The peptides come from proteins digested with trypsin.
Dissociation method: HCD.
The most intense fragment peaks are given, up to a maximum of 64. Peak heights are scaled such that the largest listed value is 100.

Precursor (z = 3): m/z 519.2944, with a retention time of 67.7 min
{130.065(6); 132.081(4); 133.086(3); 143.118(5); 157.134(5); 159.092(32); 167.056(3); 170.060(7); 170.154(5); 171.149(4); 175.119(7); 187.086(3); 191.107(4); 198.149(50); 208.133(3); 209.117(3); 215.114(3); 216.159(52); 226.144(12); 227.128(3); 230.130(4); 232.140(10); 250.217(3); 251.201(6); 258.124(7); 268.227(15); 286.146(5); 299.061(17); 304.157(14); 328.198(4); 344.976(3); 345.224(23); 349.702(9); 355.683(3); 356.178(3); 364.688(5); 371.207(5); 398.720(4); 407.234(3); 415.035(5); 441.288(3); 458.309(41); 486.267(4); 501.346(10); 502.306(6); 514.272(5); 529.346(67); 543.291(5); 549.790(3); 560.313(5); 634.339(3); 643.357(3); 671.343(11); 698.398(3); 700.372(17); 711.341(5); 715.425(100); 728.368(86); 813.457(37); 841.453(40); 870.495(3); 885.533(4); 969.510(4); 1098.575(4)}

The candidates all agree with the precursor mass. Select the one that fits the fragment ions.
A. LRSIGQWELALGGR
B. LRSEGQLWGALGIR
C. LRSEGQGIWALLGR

Option: C; peptide: LRSEGQGIWALLGR. b and y ions with a match: 4 for A, 11 for B and 16 for C.

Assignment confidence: 99%
Ion assignments:
159.092,Imm-W
175.119,y1
215.114,y2-NH3
230.130,internal-WA-CO
232.140,y2
258.124,internal-WA
328.198,y3-NH3
345.224,y3
349.702,y6-NH3(2+)
355.683,b7-H2O(2+)
356.178,b7-NH3(2+)
364.688,b7(2+)
371.207,internal-IWA
458.309,y4
486.267,b4
514.272,b9(2+)
529.346,y5
543.291,b5
549.790,b10(2+)
671.343,b6
698.398,y6-NH3
700.372,a7
711.341,b7-NH3
715.425,y6
728.368,b7
813.457,a8
841.453,b8
885.533,y8
1098.575,b10